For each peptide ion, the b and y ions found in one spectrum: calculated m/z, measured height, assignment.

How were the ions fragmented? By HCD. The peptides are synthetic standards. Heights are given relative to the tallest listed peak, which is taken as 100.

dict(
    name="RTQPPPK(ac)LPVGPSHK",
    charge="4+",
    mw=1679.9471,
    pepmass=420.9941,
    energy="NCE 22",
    m_z=[147.113, 193.611, 234.632, 242.137, 258.156, 263.143, 283.164, 290.664, 320.859, 353.210, 361.203, 386.215, 400.236, 417.745, 424.243, 432.587, 468.257, 480.785, 483.267, 502.798, 525.278, 551.324, 599.851, 624.346, 648.377, 721.399, 834.483, 847.478],
    intensity=[1, 5, 2, 15, 6, 3, 2, 4, 3, 2, 7, 85, 2, 3, 9, 22, 6, 11, 2, 3, 23, 100, 49, 2, 17, 13, 4, 3],
    annotation=["y1", "b3(2+)", "y4(2+)", "b4(2+)", "b2", "y5(2+)", "b7(3+)", "b5(2+)", "b8(3+)", "b9(3+)", "y7(2+)", "b3", "y11(3+)", "y8(2+)", "b7(2+)", "y12(3+)", "y4", "b8(2+)", "b4", "y9(2+)", "y5", "y10(2+)", "y11(2+)", "y6", "y12(2+)", "y7", "y8", "b7"]
)

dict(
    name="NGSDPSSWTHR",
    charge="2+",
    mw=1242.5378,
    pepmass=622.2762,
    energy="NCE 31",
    m_z=[172.072, 175.119, 259.104, 312.178, 374.131, 387.188, 413.226, 435.714, 493.228, 536.744, 565.255, 599.305, 686.337, 773.369, 870.422, 985.449, 1072.481],
    intensity=[16, 17, 7, 5, 15, 1, 11, 46, 10, 5, 9, 8, 12, 18, 100, 18, 6],
    annotation=["b2", "y1", "b3", "y2", "b4", "y6(2+)", "y3", "y7(2+)", "y8(2+)", "y9(2+)", "y10(2+)", "y4", "y5", "y6", "y7", "y8", "y9"]
)

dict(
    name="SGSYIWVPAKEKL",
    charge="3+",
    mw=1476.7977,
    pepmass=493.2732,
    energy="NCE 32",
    m_z=[132.102, 145.061, 232.093, 260.197, 343.216, 389.239, 392.750, 395.156, 485.790, 508.240, 517.334, 542.332, 588.372, 623.863, 685.424, 694.320, 784.493, 970.572, 1083.656],
    intensity=[3, 23, 10, 6, 32, 4, 3, 6, 7, 6, 8, 7, 6, 1, 100, 4, 18, 17, 2],
    annotation=["y1", "b2", "b3", "y2", "y6(2+)", "y3", "y7(2+)", "b4", "y8(2+)", "b5", "y4", "y9(2+)", "y5", "y10(2+)", "y6", "b6", "y7", "y8", "y9"]
)

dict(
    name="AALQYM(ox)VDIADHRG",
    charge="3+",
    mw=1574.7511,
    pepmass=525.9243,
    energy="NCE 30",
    m_z=[143.081, 232.140, 256.166, 278.135, 334.677, 369.199, 384.224, 392.191, 441.725, 484.226, 515.243, 547.287, 555.263, 596.774, 660.804, 668.347, 694.323, 717.346, 752.864, 783.374, 882.443, 908.418, 1029.478, 1192.542],
    intensity=[31, 6, 15, 10, 15, 75, 6, 7, 10, 27, 26, 5, 54, 100, 37, 34, 4, 34, 9, 45, 33, 5, 9, 10],
    annotation=["b2", "y2", "b3", "y5(2+)", "y6(2+)", "y3", "b4", "y7(2+)", "y8(2+)", "y4", "y9(2+)", "b5", "y5", "y10(2+)", "y11(2+)", "y6", "b6", "y12(2+)", "y13(2+)", "y7", "y8", "b8", "y9", "y10"]
)

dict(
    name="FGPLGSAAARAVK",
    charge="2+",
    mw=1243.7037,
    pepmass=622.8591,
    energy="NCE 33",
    m_z=[147.113, 205.097, 246.181, 302.150, 317.218, 387.235, 415.234, 415.746, 464.754, 472.288, 473.319, 500.272, 520.814, 544.357, 549.325, 559.287, 615.394, 686.431, 773.463, 830.484, 928.500, 943.568, 999.537, 1040.621, 1097.643, 1098.605],
    intensity=[15, 6, 5, 28, 3, 24, 5, 5, 2, 5, 3, 5, 90, 9, 48, 2, 19, 20, 33, 100, 2, 19, 2, 5, 3, 7],
    annotation=["y1", "b2", "y2", "b3", "y3", "y8(2+)", "b4", "y9(2+)", "b10(2+)", "y10(2+)", "y4", "b11(2+)", "y11(2+)", "y5", "y12(2+)", "b6", "y6", "y7", "y8", "y9", "b10", "y10", "b11", "y11", "y12", "b12"]
)

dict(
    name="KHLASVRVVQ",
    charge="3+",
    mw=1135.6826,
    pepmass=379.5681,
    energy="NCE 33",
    m_z=[147.076, 190.126, 225.645, 266.161, 318.695, 344.211, 379.245, 379.730, 396.746, 446.280, 450.282, 495.814, 501.314, 537.314, 600.383, 687.415, 758.452, 792.484, 891.552],
    intensity=[15, 2, 6, 42, 3, 4, 31, 4, 100, 63, 5, 50, 8, 4, 3, 17, 4, 3, 5],
    annotation=["y1", "b3(2+)", "b4(2+)", "b2", "b6(2+)", "y6(2+)", "b3", "y7(2+)", "b7(2+)", "b8(2+)", "b4", "b9(2+)", "y4", "b5", "y5", "y6", "y7", "b7", "b8"]
)

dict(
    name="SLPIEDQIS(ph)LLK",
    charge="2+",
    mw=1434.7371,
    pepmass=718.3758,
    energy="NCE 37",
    m_z=[147.113, 201.123, 260.197, 298.176, 373.281, 540.279, 781.422, 896.449, 1025.491, 1235.628],
    intensity=[100, 83, 49, 22, 19, 40, 56, 37, 51, 26],
    annotation=["y1", "b2", "y2", "b3", "y3", "y4", "y6", "y7", "y8", "y10"]
)

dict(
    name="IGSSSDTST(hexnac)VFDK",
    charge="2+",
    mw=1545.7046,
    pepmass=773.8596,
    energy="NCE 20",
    m_z=[147.113, 171.113, 258.145, 262.140, 345.177, 409.208, 432.209, 508.277, 547.236, 648.284, 688.807, 717.318, 735.316, 812.404, 899.436, 1000.483, 1115.510, 1202.542, 1289.574, 1376.606, 1400.606, 1433.628],
    intensity=[40, 70, 57, 48, 58, 100, 39, 27, 89, 35, 26, 34, 19, 27, 66, 77, 82, 78, 52, 26, 7, 34],
    annotation=["y1", "b2", "b3", "y2", "b4", "y3", "b5", "y4", "b6", "b7", "y11(2+)", "y12(2+)", "b8", "y5", "y6", "y7", "y8", "y9", "y10", "y11", "b12", "y12"]
)

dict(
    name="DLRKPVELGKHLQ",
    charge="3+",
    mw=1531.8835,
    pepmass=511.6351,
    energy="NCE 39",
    m_z=[147.076, 229.118, 257.161, 260.160, 305.687, 348.214, 355.221, 385.219, 397.219, 419.743, 476.285, 504.795, 513.314, 525.314, 568.843, 582.336, 610.367, 637.372, 693.914, 695.420, 709.436, 824.462, 838.478, 1008.584, 1136.679],
    intensity=[100, 21, 3, 16, 27, 3, 18, 35, 40, 15, 11, 3, 85, 5, 13, 23, 15, 11, 5, 21, 15, 13, 21, 6, 15],
    annotation=["y1", "b2", "b4(2+)", "y2", "b5(2+)", "y6(2+)", "b6(2+)", "b3", "y3", "b7(2+)", "b8(2+)", "b9(2+)", "b4", "y4", "b10(2+)", "y5", "b5", "b11(2+)", "b12(2+)", "y6", "b6", "y7", "b7", "b9", "b10"]
)

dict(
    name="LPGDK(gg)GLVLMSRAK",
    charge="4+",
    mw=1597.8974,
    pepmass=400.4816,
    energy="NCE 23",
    m_z=[147.113, 211.144, 268.830, 296.665, 313.169, 341.680, 353.207, 374.251, 383.193, 398.222, 402.742, 406.245, 444.587, 447.756, 459.284, 461.283, 463.594, 487.794, 495.945, 592.324, 608.863, 625.330, 666.377, 682.352, 694.888, 705.408, 795.436, 804.476, 894.504],
    intensity=[4, 5, 3, 6, 5, 5, 27, 1, 3, 3, 35, 3, 9, 4, 6, 15, 15, 14, 100, 27, 1, 3, 2, 13, 1, 17, 3, 2, 2],
    annotation=["y1", "b2", "y7(3+)", "y5(2+)", "b5(2+)", "b6(2+)", "y6(2+)", "y3", "b4", "b7(2+)", "y7(2+)", "y10(3+)", "y11(3+)", "b8(2+)", "y8(2+)", "y4", "y12(3+)", "y9(2+)", "y13(3+)", "y5", "y10(2+)", "b5", "y11(2+)", "b6", "y12(2+)", "y6", "b7", "y7", "b8"]
)

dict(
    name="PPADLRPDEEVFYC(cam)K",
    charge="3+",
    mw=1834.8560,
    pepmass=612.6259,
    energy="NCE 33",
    m_z=[147.113, 307.143, 381.177, 431.725, 470.207, 560.767, 610.301, 617.275, 683.836, 716.344, 728.350, 765.367, 785.864, 821.383, 869.909, 974.429, 1120.527, 1186.509, 1219.595, 1366.664],
    intensity=[48, 78, 21, 12, 32, 26, 55, 21, 39, 8, 69, 15, 20, 43, 100, 7, 8, 6, 11, 9],
    annotation=["y1", "y2", "b4", "b8(2+)", "y3", "b10(2+)", "b11(2+)", "y4", "b12(2+)", "y5", "y11(2+)", "b13(2+)", "y12(2+)", "y13(2+)", "y14(2+)", "y7", "b10", "y9", "b11", "b12"]
)